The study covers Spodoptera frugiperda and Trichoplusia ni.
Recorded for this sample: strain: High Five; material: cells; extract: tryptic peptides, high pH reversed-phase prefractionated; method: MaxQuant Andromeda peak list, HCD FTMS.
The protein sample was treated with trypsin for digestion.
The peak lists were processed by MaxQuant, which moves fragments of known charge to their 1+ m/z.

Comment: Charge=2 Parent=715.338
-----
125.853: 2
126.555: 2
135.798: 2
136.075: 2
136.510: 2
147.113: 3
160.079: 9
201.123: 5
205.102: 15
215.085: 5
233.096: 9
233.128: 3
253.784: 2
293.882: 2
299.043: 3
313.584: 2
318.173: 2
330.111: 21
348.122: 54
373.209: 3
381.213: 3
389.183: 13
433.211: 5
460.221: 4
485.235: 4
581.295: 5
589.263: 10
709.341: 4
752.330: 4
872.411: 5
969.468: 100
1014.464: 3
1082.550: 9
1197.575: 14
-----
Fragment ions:
imm(Y) 136.075
y1 147.113
y2-NH3 201.123
a2 205.102
b2-H2O 215.085
b2 233.096
b3-H2O 330.111
b3 348.122
y3 381.213
internal PYQ 389.183
internal PYQA 460.221
y8++ 485.235
y5 581.295
internal PYQAE 589.263
y6 709.341
y7 872.411
y8 969.468
y9 1082.550
y10 1197.575
Candidates, best first:
  MTDLPYQAEYAK - confident
Elemental formula: C64H96N14O21S
Calculated monoisotopic mass: 1428.6595 Da
Intensity explained: 86%
Precursor neutral mass: 1428.661 Da